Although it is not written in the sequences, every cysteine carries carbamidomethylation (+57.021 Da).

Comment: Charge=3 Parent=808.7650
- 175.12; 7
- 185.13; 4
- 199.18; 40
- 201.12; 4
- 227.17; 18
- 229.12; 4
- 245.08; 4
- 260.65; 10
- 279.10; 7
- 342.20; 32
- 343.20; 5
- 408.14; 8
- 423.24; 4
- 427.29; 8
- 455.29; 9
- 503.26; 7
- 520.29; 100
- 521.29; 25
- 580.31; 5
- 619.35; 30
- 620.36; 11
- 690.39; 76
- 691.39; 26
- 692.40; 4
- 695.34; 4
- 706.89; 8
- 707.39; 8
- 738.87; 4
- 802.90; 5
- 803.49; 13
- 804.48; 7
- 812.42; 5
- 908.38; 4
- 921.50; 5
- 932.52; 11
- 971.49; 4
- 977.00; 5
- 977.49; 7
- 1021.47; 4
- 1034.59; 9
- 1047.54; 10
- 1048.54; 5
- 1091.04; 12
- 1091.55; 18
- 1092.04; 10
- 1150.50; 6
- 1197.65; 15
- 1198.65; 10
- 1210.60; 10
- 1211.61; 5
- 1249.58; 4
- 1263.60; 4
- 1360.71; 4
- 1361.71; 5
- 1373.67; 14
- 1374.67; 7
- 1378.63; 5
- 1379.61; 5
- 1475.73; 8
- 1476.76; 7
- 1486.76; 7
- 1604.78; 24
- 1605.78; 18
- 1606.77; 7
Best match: unassigned
Neutral mass: 2423.273 Da

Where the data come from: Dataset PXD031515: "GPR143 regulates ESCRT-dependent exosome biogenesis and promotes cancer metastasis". The sample comes from Homo sapiens. MS used: Q Exactive. Expect fragment mass errors of up to 0.5 m/z.